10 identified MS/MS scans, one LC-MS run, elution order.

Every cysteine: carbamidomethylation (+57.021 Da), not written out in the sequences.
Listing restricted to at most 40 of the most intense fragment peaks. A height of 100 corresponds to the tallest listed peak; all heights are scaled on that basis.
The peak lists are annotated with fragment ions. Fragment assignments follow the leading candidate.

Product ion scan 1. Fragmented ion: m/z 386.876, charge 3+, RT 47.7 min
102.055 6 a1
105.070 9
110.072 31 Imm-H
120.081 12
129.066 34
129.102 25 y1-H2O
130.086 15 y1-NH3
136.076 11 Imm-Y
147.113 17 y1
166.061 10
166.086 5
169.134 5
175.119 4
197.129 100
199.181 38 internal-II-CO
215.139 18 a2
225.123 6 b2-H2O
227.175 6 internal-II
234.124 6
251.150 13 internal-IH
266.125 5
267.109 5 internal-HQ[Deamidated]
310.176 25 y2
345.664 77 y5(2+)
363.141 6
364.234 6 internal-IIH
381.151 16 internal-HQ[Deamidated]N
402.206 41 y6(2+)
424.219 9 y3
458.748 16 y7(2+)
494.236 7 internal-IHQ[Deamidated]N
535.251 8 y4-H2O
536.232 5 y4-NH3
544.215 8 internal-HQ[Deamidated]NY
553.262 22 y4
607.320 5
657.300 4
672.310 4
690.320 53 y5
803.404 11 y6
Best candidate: EIIIHQ[Deamidated]NYK
Reliability: probable, 90%
Close rivals: EIIIHQN[Deamidated]YK [unlikely, 5%]
Positional isomers that this scan does not fully resolve.
Calculated monoisotopic mass: 1157.6081 Da
Neutral mass: 1157.606 Da

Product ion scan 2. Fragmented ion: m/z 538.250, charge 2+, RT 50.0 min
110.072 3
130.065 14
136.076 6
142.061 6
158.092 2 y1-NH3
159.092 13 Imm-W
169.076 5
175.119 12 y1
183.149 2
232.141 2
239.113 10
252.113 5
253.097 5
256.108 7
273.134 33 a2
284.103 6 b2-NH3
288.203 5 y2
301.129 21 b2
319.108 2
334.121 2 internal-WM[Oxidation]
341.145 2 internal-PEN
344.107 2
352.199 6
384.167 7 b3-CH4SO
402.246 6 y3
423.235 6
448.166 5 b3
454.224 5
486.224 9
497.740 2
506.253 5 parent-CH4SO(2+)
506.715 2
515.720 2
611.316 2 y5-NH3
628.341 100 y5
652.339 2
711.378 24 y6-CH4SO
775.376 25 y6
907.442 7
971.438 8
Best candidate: NWM[Oxidation]PENIR
Reliability: probable, 90%
Calculated monoisotopic mass: 1074.4917 Da
Neutral mass: 1074.485 Da

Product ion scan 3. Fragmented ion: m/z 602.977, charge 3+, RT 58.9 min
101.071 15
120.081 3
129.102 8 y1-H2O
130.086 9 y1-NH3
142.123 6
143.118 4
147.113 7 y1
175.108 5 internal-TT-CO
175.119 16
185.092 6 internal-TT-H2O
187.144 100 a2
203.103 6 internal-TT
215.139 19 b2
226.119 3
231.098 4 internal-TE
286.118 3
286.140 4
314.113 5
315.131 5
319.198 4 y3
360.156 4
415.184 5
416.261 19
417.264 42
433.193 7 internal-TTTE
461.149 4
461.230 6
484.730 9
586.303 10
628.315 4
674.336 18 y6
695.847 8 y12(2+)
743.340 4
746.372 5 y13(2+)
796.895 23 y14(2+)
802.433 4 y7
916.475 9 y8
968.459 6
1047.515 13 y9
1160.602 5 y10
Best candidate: TITTTEIMNKPEETAK
Reliability: confident, 99%
Calculated monoisotopic mass: 1805.9081 Da
Neutral mass: 1805.909 Da

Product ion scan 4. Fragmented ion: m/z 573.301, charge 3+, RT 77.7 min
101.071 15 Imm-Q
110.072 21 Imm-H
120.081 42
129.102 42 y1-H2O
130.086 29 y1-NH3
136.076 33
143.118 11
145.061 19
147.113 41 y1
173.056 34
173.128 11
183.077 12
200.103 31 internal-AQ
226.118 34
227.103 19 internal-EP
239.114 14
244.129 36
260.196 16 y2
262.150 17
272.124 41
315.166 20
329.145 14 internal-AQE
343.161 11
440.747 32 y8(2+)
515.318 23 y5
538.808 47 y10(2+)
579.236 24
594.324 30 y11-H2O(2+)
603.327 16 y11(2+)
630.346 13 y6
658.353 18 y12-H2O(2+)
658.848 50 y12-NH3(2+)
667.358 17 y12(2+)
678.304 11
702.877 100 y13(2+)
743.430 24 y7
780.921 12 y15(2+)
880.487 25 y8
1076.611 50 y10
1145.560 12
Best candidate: [Carbamyl]-NGVAQEPVHLDSPAIK
Reliability: confident, 99%
Calculated monoisotopic mass: 1716.8795 Da
Neutral mass: 1716.881 Da

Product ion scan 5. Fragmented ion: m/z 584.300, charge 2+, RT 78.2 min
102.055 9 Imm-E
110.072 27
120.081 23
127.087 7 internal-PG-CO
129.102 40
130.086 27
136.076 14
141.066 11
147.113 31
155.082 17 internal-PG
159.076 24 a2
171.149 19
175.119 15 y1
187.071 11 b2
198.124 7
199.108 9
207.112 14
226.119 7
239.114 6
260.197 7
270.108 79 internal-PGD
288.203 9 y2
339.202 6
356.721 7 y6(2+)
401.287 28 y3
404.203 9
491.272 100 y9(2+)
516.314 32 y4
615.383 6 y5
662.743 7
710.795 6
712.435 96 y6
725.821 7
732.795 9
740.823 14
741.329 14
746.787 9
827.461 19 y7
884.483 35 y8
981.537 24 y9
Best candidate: GEPGDPVN[Deamidated]LLR
Reliability: probable, 90%
Calculated monoisotopic mass: 1166.5932 Da
Neutral mass: 1166.585 Da

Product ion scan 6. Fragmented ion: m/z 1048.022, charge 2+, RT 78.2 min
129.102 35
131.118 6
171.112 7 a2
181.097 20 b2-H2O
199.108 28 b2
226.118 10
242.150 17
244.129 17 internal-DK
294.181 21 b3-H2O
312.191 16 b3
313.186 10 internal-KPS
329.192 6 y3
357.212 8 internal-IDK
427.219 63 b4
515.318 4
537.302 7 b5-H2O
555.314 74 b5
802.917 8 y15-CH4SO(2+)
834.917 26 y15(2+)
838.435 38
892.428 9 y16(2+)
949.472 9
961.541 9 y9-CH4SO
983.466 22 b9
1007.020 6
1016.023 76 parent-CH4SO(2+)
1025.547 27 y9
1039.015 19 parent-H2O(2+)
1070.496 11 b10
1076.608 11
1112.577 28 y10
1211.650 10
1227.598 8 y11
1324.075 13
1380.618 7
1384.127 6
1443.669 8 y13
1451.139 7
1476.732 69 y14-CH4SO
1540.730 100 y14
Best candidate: PTIDKPSEDSPPLEM[Oxidation]LGPR
Reliability: confident, 99%
Calculated monoisotopic mass: 2094.0303 Da
Neutral mass: 2094.029 Da

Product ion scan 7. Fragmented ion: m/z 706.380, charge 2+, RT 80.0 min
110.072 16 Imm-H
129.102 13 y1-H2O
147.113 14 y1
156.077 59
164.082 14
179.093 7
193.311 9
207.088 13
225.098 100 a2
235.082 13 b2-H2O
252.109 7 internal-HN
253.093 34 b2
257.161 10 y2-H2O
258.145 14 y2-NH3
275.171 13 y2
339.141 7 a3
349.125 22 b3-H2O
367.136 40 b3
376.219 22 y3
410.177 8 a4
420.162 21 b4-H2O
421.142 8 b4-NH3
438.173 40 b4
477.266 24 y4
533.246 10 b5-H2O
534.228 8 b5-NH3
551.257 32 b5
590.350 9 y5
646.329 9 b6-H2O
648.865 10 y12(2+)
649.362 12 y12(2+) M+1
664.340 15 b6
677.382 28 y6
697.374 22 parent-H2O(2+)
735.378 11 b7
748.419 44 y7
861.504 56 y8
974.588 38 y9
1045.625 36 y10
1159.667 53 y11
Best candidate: N[Deamidated]HNALLASLTTQK
Reliability: confident, 99%
Calculated monoisotopic mass: 1410.7467 Da
Neutral mass: 1410.745 Da

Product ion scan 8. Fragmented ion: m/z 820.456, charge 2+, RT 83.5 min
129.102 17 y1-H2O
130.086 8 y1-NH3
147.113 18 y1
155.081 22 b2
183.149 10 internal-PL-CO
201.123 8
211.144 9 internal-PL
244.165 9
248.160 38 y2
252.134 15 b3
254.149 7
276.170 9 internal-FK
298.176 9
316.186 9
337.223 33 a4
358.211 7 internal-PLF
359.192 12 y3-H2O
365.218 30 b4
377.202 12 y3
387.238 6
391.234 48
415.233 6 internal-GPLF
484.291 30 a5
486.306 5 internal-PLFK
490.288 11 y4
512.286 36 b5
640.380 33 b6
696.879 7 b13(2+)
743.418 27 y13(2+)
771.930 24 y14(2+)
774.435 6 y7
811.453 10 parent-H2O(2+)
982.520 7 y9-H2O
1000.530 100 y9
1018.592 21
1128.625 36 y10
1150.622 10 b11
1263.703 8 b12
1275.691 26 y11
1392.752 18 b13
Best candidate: PGPLFKPENGLLETK
Reliability: confident, 99%
Calculated monoisotopic mass: 1638.8981 Da
Neutral mass: 1638.897 Da

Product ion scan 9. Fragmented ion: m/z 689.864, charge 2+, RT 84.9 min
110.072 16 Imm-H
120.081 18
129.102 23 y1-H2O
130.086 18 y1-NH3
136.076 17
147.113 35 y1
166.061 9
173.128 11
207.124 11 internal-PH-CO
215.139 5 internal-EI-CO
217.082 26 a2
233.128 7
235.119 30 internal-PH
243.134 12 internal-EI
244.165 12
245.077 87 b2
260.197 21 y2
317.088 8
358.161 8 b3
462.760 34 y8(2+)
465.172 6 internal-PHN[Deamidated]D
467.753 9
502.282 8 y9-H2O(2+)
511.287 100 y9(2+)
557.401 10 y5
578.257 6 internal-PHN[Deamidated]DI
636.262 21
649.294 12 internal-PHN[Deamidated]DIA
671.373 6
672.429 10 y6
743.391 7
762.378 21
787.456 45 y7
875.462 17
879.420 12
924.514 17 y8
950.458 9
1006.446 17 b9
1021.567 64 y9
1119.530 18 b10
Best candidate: DEIPHN[Deamidated]DIALLK
Reliability: confident, 99%
Calculated monoisotopic mass: 1377.7140 Da
Neutral mass: 1377.713 Da

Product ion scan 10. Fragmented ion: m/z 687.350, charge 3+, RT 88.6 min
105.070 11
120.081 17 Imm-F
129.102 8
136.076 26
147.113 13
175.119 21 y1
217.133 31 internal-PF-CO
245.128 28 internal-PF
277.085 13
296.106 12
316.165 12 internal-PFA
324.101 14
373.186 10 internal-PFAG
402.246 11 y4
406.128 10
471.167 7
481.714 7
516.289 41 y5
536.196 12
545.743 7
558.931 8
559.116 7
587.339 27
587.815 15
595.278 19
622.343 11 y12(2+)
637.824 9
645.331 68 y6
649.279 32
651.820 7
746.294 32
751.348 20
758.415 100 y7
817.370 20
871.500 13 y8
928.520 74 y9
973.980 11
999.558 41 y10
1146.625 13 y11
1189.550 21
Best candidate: [Carbamyl]-CTPRVCPFAGILENGAVR
Reliability: probable, 90%
Calculated monoisotopic mass: 2059.0091 Da
Neutral mass: 2059.028 Da

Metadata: The origin of the sample is Homo sapiens. Recorded for this sample: extract: depleted plasma, basic reversed-phase peptide fraction; fraction: 4. Protease used: trypsin. Fragmented by HCD.